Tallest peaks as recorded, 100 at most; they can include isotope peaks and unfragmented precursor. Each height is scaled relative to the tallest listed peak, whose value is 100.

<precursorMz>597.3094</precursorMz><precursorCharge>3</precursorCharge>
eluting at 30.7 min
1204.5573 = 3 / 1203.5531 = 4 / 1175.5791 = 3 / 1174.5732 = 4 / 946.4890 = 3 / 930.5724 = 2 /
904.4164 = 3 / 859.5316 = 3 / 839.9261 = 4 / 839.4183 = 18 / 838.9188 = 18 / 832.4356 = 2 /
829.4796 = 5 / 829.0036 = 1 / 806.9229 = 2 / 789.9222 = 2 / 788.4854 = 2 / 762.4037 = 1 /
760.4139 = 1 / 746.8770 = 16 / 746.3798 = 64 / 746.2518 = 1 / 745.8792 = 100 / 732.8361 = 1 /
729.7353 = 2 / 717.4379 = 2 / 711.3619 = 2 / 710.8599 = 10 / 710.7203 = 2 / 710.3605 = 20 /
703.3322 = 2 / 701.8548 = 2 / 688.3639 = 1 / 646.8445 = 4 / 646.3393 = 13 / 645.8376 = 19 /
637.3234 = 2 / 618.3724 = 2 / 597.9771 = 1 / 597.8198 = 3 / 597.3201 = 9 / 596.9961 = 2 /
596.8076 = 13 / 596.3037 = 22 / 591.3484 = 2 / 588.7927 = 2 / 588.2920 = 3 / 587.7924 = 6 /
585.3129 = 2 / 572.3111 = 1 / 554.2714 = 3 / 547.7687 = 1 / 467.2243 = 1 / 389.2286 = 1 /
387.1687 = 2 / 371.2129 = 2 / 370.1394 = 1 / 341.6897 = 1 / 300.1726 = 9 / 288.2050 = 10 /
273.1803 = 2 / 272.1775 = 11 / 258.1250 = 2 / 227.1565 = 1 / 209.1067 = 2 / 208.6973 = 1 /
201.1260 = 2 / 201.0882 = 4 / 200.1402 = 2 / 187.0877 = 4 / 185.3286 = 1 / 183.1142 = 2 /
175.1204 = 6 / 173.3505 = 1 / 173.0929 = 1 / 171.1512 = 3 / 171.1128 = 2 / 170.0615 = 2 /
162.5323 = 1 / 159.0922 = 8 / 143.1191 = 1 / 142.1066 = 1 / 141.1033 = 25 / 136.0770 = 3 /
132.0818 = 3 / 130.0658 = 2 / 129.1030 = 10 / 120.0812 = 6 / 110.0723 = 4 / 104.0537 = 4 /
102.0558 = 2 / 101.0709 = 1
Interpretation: IWAEVPMGERFGELR
Confidence in the match: 99%
Mods: none; Chemical formula: C81H124N22O22S; Theoretical neutral mass: 1788.8981 Da; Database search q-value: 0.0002; Taxon: Acididesulfobacillus acetoxydans; Measured neutral mass: 1788.906 Da; Residues whose order the peaks leave open: V5-E9, R10-E13
Matched peaks: y1 = 175.12, y2 = 288.21, y6^2+ = 389.23, y11^2+ = 645.84, y12^2+ = 710.36, y13^2+ = 745.88, y14^2+ = 838.92, b2 = 300.17, b3 = 371.21, y6-17 = 760.41, y8-17 = 946.49, y10-17 = 1174.57, y10-17^2+ = 587.79, y11-17^2+ = 637.32, a2 = 272.18, internal-AE-28 = 173.09, internal-AE = 201.09, internal-WA = 258.13, internal-WAE = 387.17, imm(E) = 102.06, imm(M) = 104.05, imm(F) = 120.08, imm(W) = 159.09, a2 iso1 = 273.18, y10-17^2+ iso1 = 588.29, y10-17^2+ iso2 = 588.79, y11^2+ iso1 = 646.34, y11^2+ iso2 = 646.84, y12^2+ iso1 = 710.86, y12^2+ iso2 = 711.36, y13^2+ iso1 = 746.38, y13^2+ iso2 = 746.88, y14^2+ iso1 = 839.42, y14^2+ iso2 = 839.93, y10-17 iso1 = 1175.58

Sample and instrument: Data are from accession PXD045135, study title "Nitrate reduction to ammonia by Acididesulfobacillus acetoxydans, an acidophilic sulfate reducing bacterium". The sample was obtained from Acididesulfobacillus acetoxydans. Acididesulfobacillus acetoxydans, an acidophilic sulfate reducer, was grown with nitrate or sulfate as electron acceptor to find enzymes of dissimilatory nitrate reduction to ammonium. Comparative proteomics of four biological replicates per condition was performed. The protein sample was treated with trypsin for digestion. Acquisition: HCD on Orbitrap Exploris 480.